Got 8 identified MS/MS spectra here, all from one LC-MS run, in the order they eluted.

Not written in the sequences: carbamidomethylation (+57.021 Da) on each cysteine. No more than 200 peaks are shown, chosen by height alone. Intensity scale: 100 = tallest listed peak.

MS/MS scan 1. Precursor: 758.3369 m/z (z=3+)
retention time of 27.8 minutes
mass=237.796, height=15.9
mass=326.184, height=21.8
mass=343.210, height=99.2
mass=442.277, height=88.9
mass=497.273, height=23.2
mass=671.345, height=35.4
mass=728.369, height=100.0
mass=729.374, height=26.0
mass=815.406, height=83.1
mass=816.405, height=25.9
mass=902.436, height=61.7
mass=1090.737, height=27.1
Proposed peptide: VPASAASTDDNNNNSSGGGDVPAR
Certainty: 90%
Modified residues: none; Formula: C88H141N31O40; Bonds covered: 7 of 23; Protein: Uncharacterized protein (THAPSDRAFT_25796, B8CG07); Measured neutral mass: 2271.989 Da; Order not shown by the fragments: V1-A6, S7-N14, G18-D20, P22-R24
Peak identities: 326.184 y3-NH3, 343.210 y3, 442.277 y4, 497.273 b6, 671.345 y7, 728.369 y8, 729.374 y8+i, 815.406 y9, 816.405 y9+i, 902.436 y10

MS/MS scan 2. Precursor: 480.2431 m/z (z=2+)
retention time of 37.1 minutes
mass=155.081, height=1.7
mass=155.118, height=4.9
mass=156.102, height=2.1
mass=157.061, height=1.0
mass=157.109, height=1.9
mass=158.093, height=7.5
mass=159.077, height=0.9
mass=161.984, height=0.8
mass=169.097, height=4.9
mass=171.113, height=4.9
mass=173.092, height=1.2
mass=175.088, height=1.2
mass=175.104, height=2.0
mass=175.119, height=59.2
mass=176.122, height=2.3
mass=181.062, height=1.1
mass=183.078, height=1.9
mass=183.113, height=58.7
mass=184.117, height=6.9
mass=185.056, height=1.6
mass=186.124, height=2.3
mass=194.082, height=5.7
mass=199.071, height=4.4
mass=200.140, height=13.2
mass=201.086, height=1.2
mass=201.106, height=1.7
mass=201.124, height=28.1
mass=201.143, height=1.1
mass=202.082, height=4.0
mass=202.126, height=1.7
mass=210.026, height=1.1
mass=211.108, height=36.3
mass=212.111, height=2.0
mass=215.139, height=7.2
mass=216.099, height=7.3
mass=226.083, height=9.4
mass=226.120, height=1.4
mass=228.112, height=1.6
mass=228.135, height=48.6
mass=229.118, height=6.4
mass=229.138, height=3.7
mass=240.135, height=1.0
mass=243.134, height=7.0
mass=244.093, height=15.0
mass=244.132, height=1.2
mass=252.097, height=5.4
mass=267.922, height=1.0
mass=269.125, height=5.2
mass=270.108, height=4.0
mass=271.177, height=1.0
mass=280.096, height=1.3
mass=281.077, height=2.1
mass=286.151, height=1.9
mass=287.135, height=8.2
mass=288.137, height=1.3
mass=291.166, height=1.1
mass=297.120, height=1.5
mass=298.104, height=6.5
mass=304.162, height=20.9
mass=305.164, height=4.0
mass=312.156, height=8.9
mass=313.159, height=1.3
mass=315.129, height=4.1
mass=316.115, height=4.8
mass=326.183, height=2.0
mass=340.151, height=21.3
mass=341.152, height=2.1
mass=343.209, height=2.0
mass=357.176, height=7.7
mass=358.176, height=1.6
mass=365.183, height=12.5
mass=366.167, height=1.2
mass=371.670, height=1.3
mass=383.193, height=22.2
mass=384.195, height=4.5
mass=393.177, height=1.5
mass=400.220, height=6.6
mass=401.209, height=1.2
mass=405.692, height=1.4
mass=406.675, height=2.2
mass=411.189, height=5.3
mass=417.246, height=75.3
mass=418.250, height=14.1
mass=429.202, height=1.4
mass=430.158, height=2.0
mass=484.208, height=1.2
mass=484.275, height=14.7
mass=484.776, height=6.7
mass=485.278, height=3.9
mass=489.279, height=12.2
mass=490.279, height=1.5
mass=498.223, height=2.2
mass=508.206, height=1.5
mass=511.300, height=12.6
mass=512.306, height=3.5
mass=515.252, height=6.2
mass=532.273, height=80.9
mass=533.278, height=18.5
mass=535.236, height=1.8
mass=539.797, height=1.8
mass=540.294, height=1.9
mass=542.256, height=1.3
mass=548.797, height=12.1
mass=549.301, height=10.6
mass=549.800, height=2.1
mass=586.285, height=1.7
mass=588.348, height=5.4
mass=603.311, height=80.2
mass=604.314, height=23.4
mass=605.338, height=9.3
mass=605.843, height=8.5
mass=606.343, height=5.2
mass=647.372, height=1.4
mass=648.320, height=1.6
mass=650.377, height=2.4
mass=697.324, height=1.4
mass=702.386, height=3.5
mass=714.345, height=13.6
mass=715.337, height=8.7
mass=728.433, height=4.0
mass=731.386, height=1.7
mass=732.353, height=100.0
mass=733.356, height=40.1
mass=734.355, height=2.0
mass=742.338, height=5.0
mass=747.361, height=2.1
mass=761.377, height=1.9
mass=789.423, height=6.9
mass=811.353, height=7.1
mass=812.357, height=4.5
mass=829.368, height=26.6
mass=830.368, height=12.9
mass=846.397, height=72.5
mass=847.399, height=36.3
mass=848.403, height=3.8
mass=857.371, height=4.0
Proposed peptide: LNEADIER
Certainty: 99%
Modified residues: none; Formula: C39H66N12O16; Bonds covered: 7 of 7; Protein: AAA+ ATPase domain-containing protein (THAPSDRAFT_270323, B8C163); Measured neutral mass: 958.472 Da; Order not shown by the fragments: none
Peak identities: 157.109 y1-H2O, 158.093 y1-NH3, 173.092 internal EA-CO, 175.119 y1, 176.122 y1+i, 183.078 internal EA-H2O, 200.140 a2, 201.086 internal EA, 201.124 internal DI-CO, 202.126 internal DI-CO+i, 211.108 b2-NH3, 212.111 b2-NH3+i, 215.139 internal IE-CO, 216.099 internal NE-CO, 226.083 internal NE-H2O, 228.135 b2, 229.118 internal DI, 229.138 b2+i, 243.134 internal IE, 244.093 internal NE, 286.151 y2-H2O, 287.135 y2-NH3, 288.137 y2-NH3+i, 297.120 internal NEA-H2O, 298.104 internal EAD-H2O, 304.162 y2, 305.164 y2+i, 315.129 internal NEA, 316.115 internal EAD, 340.151 b3-NH3, 341.152 b3-NH3+i, 357.176 b3, 358.176 b3+i, 400.220 y3-NH3, 411.189 b4-NH3, 417.246 y3, 418.250 y3+i, 430.158 internal NEAD, 515.252 y4-NH3, 532.273 y4, 533.278 y4+i, 586.285 y5-NH3, 603.311 y5, 604.314 y5+i, 714.345 y6-H2O, 732.353 y6, 733.356 y6+i, 734.355 y6+2i, 829.368 y7-NH3, 830.368 y7-NH3+i, 846.397 y7, 847.399 y7+i, 848.403 y7+2i

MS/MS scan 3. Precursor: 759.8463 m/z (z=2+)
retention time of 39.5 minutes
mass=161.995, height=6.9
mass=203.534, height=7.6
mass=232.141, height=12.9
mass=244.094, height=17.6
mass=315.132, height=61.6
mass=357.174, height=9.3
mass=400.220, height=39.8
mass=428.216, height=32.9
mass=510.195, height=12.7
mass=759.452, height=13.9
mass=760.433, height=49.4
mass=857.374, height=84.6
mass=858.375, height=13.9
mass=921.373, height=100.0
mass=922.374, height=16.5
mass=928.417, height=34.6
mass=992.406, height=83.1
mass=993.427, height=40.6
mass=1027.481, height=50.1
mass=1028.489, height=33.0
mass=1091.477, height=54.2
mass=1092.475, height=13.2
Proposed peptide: AGADIVAPSDM[Oxidation]QDGR
Certainty: 90%
Modified residues: oxidation on M11; Formula: C60H99N19O25S; Bonds covered: 5 of 14; Protein: Delta-aminolevulinic acid dehydratase (THAPSDRAFT_270280, B8C2D0); Measured neutral mass: 1517.678 Da; Order not shown by the fragments: A1-D4, P8-D13, G14-R15
Peak identities: 232.141 y2, 244.094 internal QD, 315.132 b4, 400.220 a5, 428.216 b5, 857.374 y8-CH4SO, 858.375 y8-CH4SO+i, 921.373 y8, 922.374 y8+i, 928.417 y9-CH4SO, 992.406 y9, 1027.481 y10-CH4SO, 1028.489 y10-CH4SO+i, 1091.477 y10, 1092.475 y10+i

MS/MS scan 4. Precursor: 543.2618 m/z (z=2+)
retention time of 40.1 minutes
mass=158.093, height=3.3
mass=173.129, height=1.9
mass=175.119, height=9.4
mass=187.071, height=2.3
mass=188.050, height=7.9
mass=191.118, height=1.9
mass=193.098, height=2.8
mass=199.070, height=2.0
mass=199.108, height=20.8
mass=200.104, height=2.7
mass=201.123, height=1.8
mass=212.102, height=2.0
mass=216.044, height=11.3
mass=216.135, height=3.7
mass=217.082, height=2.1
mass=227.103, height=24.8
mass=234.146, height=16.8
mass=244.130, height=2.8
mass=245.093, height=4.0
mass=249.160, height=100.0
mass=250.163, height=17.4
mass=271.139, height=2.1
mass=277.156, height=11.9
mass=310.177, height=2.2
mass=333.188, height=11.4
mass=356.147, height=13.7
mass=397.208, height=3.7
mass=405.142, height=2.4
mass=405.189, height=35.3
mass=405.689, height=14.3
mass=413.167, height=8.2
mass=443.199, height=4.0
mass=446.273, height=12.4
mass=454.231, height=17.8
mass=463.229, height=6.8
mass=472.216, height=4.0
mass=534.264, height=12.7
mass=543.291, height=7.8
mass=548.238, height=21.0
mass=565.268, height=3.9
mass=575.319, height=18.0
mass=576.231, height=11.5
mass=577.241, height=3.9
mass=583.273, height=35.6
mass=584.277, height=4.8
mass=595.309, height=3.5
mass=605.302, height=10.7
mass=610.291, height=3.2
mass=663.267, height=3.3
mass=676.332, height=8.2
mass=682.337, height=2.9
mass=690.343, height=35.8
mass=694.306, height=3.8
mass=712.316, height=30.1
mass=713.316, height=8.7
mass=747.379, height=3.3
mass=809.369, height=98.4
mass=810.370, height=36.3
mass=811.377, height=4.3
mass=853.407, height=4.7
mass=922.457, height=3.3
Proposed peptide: LYPEEGYSK
Certainty: 99%
Modified residues: none; Formula: C50H72N10O17; Bonds covered: 6 of 8; Protein: CRAL-TRIO domain-containing protein (THAPSDRAFT_24725, B8CBU4); Measured neutral mass: 1084.509 Da; Order not shown by the fragments: L1-Y2, S8-K9
Peak identities: 187.071 internal EG, 199.108 internal PE-CO, 216.135 y2-H2O, 227.103 internal PE, 234.146 y2, 249.160 a2, 250.163 a2+i, 277.156 b2, 356.147 internal PEE, 397.208 y3, 405.189 y7²⁺, 405.689 y7²⁺+i, 413.167 internal PEEG, 454.231 y4, 565.268 y5-H2O, 576.231 internal PEEGY, 583.273 y5, 584.277 y5+i, 663.267 internal PEEGYS, 694.306 y6-H2O, 712.316 y6, 713.316 y6+i, 809.369 y7, 810.370 y7+i, 811.377 y7+2i

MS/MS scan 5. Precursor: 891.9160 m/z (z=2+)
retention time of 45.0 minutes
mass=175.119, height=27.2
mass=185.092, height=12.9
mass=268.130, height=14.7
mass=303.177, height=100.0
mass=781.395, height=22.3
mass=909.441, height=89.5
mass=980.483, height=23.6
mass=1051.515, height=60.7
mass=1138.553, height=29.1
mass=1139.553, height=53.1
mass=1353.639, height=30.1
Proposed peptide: GSPSTSQSAAGASLYDQR
Certainty: 90%
Modified residues: none; Formula: C72H115N23O30; Bonds covered: 8 of 17; Protein: Uncharacterized protein (THAPSDRAFT_4462, B8BZC5); Measured neutral mass: 1781.817 Da; Order not shown by the fragments: G1-T5, S6-Q7, G11-A12, S13-D16
Peak identities: 175.119 y1, 185.092 internal SP, 303.177 y2, 781.395 y6, 909.441 y8, 980.483 y9, 1051.515 y10, 1138.553 y11, 1353.639 y13

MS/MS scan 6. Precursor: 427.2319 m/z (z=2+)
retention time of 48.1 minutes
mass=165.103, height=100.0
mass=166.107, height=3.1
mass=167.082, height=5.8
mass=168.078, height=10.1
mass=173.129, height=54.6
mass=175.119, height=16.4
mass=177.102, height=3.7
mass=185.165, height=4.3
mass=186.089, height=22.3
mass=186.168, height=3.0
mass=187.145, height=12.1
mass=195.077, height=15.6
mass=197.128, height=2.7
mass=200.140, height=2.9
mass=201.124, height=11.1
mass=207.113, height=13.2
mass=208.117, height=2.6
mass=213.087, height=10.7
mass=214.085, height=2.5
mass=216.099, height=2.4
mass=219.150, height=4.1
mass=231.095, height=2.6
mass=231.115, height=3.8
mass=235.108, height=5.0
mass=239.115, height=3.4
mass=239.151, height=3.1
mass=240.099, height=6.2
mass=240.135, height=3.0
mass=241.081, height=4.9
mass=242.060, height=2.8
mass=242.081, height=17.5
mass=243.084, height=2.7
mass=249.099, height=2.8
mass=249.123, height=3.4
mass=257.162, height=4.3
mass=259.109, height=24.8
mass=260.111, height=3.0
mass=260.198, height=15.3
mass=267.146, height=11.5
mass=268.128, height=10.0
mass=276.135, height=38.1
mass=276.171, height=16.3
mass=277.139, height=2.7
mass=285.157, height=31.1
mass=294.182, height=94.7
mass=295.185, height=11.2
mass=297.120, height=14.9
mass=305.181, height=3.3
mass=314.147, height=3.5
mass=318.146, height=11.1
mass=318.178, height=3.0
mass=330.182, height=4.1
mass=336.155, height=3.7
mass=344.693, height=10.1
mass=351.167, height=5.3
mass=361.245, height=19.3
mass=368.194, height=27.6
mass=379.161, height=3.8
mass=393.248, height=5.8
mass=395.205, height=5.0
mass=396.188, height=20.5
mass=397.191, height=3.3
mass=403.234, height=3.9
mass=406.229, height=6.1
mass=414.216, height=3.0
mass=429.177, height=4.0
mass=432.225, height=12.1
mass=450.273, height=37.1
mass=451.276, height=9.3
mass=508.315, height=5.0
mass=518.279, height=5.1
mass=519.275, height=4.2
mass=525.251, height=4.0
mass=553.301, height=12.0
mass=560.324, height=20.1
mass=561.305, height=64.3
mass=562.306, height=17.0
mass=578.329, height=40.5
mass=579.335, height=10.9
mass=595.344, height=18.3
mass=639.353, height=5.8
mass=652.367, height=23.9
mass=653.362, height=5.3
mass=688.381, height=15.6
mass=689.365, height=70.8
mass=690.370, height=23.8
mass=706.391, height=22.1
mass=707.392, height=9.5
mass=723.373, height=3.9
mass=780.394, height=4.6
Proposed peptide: FQQGVFK
Certainty: 99%
Modified residues: none; Formula: C41H60N10O10; Bonds covered: 5 of 6; Measured neutral mass: 852.449 Da; Order not shown by the fragments: F6-K7
Peak identities: 259.109 b2-NH3, 260.111 b2-NH3+i, 276.135 b2, 276.171 y2-H2O, 277.139 b2+i, 285.157 internal QGV, 294.182 y2, 295.185 y2+i, 314.147 internal QQG, 393.248 y3, 432.225 internal QGVF, 450.273 y4, 451.276 y4+i, 561.305 y5-NH3, 562.306 y5-NH3+i, 578.329 y5, 579.335 y5+i, 689.365 y6-NH3, 690.370 y6-NH3+i, 706.391 y6, 707.392 y6+i

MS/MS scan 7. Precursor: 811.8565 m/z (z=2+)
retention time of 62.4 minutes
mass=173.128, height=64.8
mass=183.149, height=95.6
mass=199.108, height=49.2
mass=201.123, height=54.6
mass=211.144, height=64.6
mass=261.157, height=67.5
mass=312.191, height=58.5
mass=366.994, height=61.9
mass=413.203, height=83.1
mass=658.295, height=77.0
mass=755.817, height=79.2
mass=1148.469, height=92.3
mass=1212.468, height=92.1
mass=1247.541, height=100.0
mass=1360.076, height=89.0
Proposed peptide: LPTVDEYM[Oxidation]SYM[Oxidation]NK
Certainty: 90%
Modified residues: oxidation on M8 and oxidation on M11; Formula: C70H107N15O25S2; Bonds covered: 5 of 12; Protein: Aconitate hydratase B (acnB, B8C3V9); Measured neutral mass: 1621.698 Da; Order not shown by the fragments: L1-P2, D5-M8, S9-M11, N12-K13
Peak identities: 173.128 internal TV-CO, 183.149 a2, 199.108 internal PT, 201.123 internal TV, 211.144 b2, 261.157 y2, 312.191 b3, 413.203 internal PTVD, 658.295 y5, 1148.469 y9-CH4SO, 1212.468 y9

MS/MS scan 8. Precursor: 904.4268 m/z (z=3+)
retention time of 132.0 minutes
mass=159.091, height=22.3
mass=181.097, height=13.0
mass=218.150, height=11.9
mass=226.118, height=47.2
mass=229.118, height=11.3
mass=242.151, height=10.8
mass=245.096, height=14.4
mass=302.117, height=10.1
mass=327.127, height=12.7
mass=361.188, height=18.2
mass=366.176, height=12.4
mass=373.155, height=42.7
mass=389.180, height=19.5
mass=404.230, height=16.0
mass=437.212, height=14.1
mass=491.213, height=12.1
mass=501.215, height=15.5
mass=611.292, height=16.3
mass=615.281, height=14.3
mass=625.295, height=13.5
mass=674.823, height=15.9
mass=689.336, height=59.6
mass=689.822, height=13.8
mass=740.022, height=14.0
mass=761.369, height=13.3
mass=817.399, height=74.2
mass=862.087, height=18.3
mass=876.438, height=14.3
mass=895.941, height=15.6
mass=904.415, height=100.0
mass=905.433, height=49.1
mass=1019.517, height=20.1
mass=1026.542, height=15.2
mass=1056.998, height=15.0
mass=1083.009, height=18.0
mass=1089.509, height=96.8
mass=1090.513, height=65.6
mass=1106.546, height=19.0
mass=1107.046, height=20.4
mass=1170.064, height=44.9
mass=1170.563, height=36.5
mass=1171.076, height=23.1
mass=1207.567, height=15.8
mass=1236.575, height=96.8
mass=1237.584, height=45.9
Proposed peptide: AGPM[Oxidation]GAVFRPDNFVFGQSGAGNNWAK
Certainty: 90%
Modified residues: oxidation on M4; Formula: C121H175N35O35S; Bonds covered: 9 of 25; Protein: Tubulin beta chain (TUB3, B8BRR6); Measured neutral mass: 2710.259 Da; Order not shown by the fragments: A1-P3, G5-A6, V7-V14, G16-S18, G19-A20, G21-N23, A25-K26
Peak identities: 159.091 imm W, 218.150 y2, 226.118 b3, 245.096 internal PM[Oxidation], 302.117 internal GPM[Oxidation], 327.127 internal PDN, 361.188 internal NFV, 366.176 b5-CH4SO, 373.155 b4, 404.230 y3, 437.212 b6-CH4SO, 501.215 b6, 689.336 y6, 817.399 y8, 1089.509 y11, 1090.513 y11+i, 1170.064 y22²⁺, 1170.563 y22²⁺+i, 1236.575 y12, 1237.584 y12+i

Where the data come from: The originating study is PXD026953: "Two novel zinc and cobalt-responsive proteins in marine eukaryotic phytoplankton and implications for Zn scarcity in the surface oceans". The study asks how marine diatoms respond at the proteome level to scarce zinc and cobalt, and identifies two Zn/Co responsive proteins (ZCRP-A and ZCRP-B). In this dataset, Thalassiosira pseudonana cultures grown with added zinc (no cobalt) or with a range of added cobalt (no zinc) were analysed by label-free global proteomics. Sample details: organism: Thalassiosira pseudonana; strain: CCMP1335; material: whole cells; treatment: cobalt added (no zinc); time: log phase; medium: EDTA-buffered trace metal seawater medium. Peptides were produced with trypsin as the protease. Measurements were performed with Q Exactive as the instrument.